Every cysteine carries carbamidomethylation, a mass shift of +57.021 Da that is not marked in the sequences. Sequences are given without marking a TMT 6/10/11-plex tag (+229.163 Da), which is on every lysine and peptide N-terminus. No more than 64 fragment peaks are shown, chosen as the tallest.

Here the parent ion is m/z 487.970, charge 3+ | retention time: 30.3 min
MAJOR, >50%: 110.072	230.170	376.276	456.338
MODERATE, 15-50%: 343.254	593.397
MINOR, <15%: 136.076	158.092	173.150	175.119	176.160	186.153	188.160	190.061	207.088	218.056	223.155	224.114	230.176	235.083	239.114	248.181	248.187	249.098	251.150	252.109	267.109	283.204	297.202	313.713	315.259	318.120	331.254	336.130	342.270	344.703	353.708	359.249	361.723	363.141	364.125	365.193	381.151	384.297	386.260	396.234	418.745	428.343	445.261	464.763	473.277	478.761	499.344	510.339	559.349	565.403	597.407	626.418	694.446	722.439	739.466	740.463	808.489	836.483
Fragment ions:
110.072	Imm-H
223.155	internal LH-CO
224.114	internal NH-CO
230.170	cleaved tag
239.114	internal HE-CO
249.098	internal HE-H2O
251.150	internal LH
252.109	internal NH
267.109	internal HE
297.202	b3^2
313.713	y3^2
315.259	a1
343.254	b1
359.249	y1-NH3
361.723	b4^2
363.141	internal HEN-H2O
365.193	internal NHL
376.276	y1
381.151	internal HEN
418.745	b5^2
428.343	a2
456.338	b2
478.761	b6-NH3^2
565.403	a3
593.397	b3
626.418	y3
694.446	a4
722.439	b4
740.463	y4
808.489	a5
836.483	b5
Candidate: LLHENHLK
Chance of being right: 99%
Alternatives: none
PTMs: only the fixed ones
Chemical formula: C61[13C]8H114N16[15N]2O16
Calculated mass: 1460.8869 Da
Intensity explained: 80%
Source protein: Anoctamin-6 (ANO6, Q4KMQ2)
Stretches of unproven order: H6-L7

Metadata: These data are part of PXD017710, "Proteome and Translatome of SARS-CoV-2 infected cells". The sample originates from Homo sapiens. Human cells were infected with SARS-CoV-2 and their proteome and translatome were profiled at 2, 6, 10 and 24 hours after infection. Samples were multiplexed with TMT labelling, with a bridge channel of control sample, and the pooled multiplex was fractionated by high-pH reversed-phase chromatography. Sample details: run type: fraction series; material: cells; fraction: 5. Peptides were generated by digestion with trypsin. Instrument and fragmentation method: Q Exactive HF, HCD.